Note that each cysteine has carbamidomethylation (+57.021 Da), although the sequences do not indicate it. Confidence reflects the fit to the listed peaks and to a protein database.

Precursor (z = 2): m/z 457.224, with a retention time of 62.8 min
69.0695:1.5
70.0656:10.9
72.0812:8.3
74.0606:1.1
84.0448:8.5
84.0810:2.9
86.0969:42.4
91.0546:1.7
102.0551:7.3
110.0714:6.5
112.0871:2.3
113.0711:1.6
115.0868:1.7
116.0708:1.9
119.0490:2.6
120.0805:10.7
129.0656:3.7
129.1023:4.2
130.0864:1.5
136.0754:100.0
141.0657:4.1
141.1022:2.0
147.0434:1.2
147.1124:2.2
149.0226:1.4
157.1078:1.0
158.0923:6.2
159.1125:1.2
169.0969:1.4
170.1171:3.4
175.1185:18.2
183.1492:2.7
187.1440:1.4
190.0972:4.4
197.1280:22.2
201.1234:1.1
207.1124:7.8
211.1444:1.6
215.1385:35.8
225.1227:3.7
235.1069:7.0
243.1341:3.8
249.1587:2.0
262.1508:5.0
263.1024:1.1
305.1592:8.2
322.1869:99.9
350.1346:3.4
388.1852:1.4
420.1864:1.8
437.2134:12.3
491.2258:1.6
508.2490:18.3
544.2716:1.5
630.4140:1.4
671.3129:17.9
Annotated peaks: 175.1185 [y1 +R]; 322.1869 [y2 +F]; 437.2134 [y3 +D]; 508.2490 [y4 +A]; 671.3129 [y5 +Y]; 243.1341 [b2 +EL]; 157.1078 [y1-18]; 158.0923 [y1-17]; 305.1592 [y2-17]; 420.1864 [y3-17]; 491.2258 [y4-17]; 225.1227 [b2-18]; 388.1852 [b3-18]; 102.0551 [a1]; 215.1385 [a2]; 207.1124 [internal YA-28]; 235.1069 [internal YA]; 263.1024 [internal DF]; 350.1346 [internal YAD]; 84.0448 [Imm-E-18]; 86.0969 [Imm-L/I]; 112.0871 [Imm-R-17]; 120.0805 [Imm-F]; 136.0754 [Imm-Y]
Ranked matches: {"ELYADFR": "high"}
PTMs: none; Theoretical neutral mass: 912.4341 Da

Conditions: This sample is of Schistosoma mansoni origin. Protein digestion was performed with trypsin.